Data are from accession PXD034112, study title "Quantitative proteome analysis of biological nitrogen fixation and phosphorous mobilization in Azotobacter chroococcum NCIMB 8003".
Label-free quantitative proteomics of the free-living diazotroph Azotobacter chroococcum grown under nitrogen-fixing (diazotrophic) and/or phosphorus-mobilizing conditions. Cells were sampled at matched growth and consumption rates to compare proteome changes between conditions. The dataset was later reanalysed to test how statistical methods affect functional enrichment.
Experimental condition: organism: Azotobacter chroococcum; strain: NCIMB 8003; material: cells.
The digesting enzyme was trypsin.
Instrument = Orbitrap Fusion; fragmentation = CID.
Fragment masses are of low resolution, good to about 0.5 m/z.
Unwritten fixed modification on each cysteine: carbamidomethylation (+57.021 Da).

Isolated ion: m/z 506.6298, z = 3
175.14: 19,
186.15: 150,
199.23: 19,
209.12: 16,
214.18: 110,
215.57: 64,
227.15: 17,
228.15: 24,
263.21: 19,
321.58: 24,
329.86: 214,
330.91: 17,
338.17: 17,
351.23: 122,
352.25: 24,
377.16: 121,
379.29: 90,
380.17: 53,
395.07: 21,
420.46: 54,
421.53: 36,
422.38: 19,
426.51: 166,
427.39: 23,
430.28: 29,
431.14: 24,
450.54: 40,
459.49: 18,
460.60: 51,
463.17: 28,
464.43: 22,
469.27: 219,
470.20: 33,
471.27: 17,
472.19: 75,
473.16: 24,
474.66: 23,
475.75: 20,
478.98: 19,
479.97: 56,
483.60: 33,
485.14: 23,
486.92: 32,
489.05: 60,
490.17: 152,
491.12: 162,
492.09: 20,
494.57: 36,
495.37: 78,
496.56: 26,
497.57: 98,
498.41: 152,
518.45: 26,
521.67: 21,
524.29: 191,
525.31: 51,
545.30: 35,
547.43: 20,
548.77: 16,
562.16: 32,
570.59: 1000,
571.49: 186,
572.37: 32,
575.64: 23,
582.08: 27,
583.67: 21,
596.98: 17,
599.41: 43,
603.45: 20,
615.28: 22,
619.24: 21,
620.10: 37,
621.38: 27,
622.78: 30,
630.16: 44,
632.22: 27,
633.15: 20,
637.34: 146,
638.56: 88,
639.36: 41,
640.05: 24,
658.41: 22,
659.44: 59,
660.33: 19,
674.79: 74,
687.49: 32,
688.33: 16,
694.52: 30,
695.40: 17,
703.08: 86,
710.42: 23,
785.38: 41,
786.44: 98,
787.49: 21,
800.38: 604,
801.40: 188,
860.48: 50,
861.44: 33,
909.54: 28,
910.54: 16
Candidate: LGAHPVGLDLDRVR
Match probability: 75%
Other possibilities: LGAHPVGLDIDRVR, probability 20%
Neutral mass: 1516.868 Da
Marked peaks for the leading candidate: {"y3": 430.28, "y4": 545.30, "y5": 658.41, "y5^2": 329.86, "y10^2": 570.59, "y11^3": 426.51, "y13^2": 703.08, "y13^3": 469.27, "b4": 379.29, "b7": 632.22, "b9": 860.48, "a3": 214.18, "a4": 351.23, "b9 13C": 861.44}